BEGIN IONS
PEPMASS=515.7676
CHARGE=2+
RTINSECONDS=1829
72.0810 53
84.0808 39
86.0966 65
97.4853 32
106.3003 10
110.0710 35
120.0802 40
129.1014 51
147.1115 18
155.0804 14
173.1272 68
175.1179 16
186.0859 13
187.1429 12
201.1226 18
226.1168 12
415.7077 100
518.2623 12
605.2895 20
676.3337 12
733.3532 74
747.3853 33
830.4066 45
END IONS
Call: SIPGASSQQR [near certain, 99%]
PTMs: none; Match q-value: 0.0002; Source protein: Phosphatidylinositol 4,5-bisphosphate 5-phosphatase INP51 (INP51, P40559); Residues: 28-37; Residues whose order the peaks leave open: S1-I2, S7-Q9
Peaks accounted for: {"y8^2": 415.7077, "y7": 733.3532, "a2": 173.1272, "L/I immonium": 86.0966, "y8": 830.4066, "y5": 605.2895, "b2": 201.1226, "y1": 175.1179, "int PG": 155.0804, "y6": 676.3337, "int PGA": 226.1168, "y4": 518.2623}

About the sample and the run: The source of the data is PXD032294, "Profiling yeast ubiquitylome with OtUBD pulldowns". Species sampled: Saccharomyces cerevisiae. The sample: material: whole cell lysate, affinity pulldown eluate; medium: YPD; time: mid-exponential phase. Proteolytic enzyme: trypsin. Which instrument? Q Exactive.